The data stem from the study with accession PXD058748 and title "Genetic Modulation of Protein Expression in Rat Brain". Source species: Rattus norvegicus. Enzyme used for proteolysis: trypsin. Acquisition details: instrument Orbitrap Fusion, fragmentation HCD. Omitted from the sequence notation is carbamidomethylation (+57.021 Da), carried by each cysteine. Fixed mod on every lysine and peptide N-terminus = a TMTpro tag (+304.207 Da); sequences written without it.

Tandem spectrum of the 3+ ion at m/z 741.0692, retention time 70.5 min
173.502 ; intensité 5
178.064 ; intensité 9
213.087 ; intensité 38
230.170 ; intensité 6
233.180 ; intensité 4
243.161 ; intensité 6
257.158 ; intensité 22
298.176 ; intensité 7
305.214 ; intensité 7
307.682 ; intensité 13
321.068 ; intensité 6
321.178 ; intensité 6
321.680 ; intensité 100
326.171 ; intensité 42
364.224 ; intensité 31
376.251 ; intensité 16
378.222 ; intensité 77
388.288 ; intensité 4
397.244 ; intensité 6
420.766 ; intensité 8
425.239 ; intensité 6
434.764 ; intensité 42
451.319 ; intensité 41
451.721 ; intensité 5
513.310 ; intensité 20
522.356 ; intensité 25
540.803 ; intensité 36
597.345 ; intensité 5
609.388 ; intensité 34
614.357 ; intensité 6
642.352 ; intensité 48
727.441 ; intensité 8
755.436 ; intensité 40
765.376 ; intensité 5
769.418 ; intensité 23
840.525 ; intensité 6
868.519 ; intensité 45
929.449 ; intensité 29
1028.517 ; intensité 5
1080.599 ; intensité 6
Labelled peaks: 213.087 [int(PD)], 257.158 [b2 2+], 305.214 [tag ion], 321.068 [int(CC)], 321.680 [b3 2+], 326.171 [int(LPD)], 376.251 [b1], 378.222 [b4 2+], 425.239 [int(PDLV)], 434.764 [b5 2+], 451.319 [y1], 513.310 [b2], 522.356 [y2], 540.803 [b7 2+], 597.345 [b8 2+], 609.388 [y3], 614.357 [a3], 642.352 [b3], 727.441 [a4], 755.436 [b4], 769.418 [y4], 840.525 [a5], 868.519 [b5], 929.449 [y5], 1028.517 [y6], 1080.599 [b7]
First choice: AHEILPDLVCCSAK
Certainty: very high, 99%
PTMs: only the fixed ones
Molecular formula: C84[13C]14H163N21[15N]4O28S2
Precursor error: -1.5 ppm
Bonds covered: 12 of 13
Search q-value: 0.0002
Taxon: Rattus norvegicus
Stretches of unproven order: P6-D7